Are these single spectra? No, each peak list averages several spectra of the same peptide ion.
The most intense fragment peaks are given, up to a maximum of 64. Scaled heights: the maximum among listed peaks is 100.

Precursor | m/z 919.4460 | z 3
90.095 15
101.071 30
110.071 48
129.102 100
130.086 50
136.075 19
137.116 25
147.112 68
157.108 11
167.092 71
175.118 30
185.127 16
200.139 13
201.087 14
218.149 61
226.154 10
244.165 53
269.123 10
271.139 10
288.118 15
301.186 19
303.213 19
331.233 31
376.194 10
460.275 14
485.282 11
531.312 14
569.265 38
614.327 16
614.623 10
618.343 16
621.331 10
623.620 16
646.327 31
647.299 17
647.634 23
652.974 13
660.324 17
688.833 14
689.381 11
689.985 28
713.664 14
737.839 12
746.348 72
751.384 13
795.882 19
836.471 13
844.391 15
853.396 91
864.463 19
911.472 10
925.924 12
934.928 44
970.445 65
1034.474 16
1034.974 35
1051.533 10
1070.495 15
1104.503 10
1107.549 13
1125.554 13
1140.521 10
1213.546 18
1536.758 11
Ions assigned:
mz,ion
101.071,immonium Q
110.071,immonium H
129.102,y1-H2O
130.086,y1-NH3
136.075,immonium Y
147.112,y1
185.127,int. LA
200.139,y2-H2O
201.087,int. AE
218.149,y2
271.139,int. AQA
288.118,int. SAE
331.233,y3
376.194,b6(2+)
460.275,y4
485.282,b4
531.312,y5
614.327,b5
618.343,y6
660.324,b11(2+)
688.833,b12(2+)
689.381,y7
737.839,b13-NH3(2+)
746.348,b13(2+)
751.384,b6
795.882,b14(2+)
836.471,a7
844.391,b15-H2O(2+)
853.396,b15(2+)
864.463,b7
925.924,b16-H2O(2+)
934.928,b16(2+)
970.445,b17(2+)
1034.474,b18(2+)
1034.974,b18(2+) 13C
1051.533,y10
1104.503,b20-H2O(2+)
1107.549,b10-H2O
1125.554,b10
1140.521,b21-NH3(2+)
1213.546,b22(2+)
Suggested sequence: RKAEEHISSSH[Carbamidomethyl]GDVDYAQASAELAK
P(correct): 98%
Modified residues: carbamidomethylation on H11
Elemental formula: C115H182N36O43
Explained intensity: 69%
Order not fixed by the main ion series: R1-E4

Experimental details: The sample derives from Escherichia coli. Ions fragmented via HCD.